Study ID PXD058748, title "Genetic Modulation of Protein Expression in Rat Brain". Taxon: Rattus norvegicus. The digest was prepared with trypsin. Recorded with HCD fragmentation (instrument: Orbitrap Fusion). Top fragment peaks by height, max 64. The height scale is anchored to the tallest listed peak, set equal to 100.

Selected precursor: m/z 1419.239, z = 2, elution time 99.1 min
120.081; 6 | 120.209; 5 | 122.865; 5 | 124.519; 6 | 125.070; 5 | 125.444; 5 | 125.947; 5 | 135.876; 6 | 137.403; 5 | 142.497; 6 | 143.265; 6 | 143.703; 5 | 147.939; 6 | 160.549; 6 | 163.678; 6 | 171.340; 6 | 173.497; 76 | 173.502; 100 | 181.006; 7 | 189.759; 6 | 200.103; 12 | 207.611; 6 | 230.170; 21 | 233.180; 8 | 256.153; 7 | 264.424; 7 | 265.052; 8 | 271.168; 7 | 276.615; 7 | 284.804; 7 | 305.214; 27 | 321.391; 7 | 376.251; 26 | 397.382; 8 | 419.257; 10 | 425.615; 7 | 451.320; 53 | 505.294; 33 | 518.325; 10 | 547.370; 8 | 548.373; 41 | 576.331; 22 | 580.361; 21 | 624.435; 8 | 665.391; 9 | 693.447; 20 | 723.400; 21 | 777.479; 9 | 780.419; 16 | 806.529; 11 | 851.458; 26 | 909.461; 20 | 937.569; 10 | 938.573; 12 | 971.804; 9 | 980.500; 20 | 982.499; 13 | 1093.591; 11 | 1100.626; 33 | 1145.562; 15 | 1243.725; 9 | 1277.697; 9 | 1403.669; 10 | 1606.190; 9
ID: [TMTpro]-AEAFQMYQEAAQLDMLLEK[TMTpro]
Confidence in the match: high, 99%
Modifications: a TMTpro tag on the N-terminus and a TMTpro tag on K19 | Theoretical neutral mass: 2836.4636 Da | Explained intensity: 32% | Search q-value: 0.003
What each peak is:
120.081; 6 "Imm-F" | 120.209; 5 "none" | 122.865; 5 "none" | 124.519; 6 "none" | 125.070; 5 "none" | 125.444; 5 "none" | 125.947; 5 "none" | 135.876; 6 "none" | 137.403; 5 "none" | 142.497; 6 "none" | 143.265; 6 "none" | 143.703; 5 "none" | 147.939; 6 "none" | 160.549; 6 "none" | 163.678; 6 "none" | 171.340; 6 "none" | 173.497; 76 "none" | 173.502; 100 "none" | 181.006; 7 "none" | 189.759; 6 "none" | 200.103; 12 "none" | 207.611; 6 "none" | 230.170; 21 "none" | 233.180; 8 "none" | 256.153; 7 "none" | 264.424; 7 "none" | 265.052; 8 "none" | 271.168; 7 "none" | 276.615; 7 "none" | 284.804; 7 "none" | 305.214; 27 "tag ion" | 321.391; 7 "none" | 376.251; 26 "b1" | 397.382; 8 "none" | 419.257; 10 "none" | 425.615; 7 "none" | 451.320; 53 "y1" | 505.294; 33 "b2" | 518.325; 10 "none" | 547.370; 8 "none" | 548.373; 41 "none" | 576.331; 22 "b3" | 580.361; 21 "y2" | 624.435; 8 "none" | 665.391; 9 "none" | 693.447; 20 "y3" | 723.400; 21 "b4" | 777.479; 9 "none" | 780.419; 16 "none" | 806.529; 11 "y4" | 851.458; 26 "b5" | 909.461; 20 "none" | 937.569; 10 "y5" | 938.573; 12 "none" | 971.804; 9 "none" | 980.500; 20 "none" | 982.499; 13 "b6" | 1093.591; 11 "none" | 1100.626; 33 "none" | 1145.562; 15 "b7" | 1243.725; 9 "none" | 1277.697; 9 "none" | 1403.669; 10 "none" | 1606.190; 9 "none"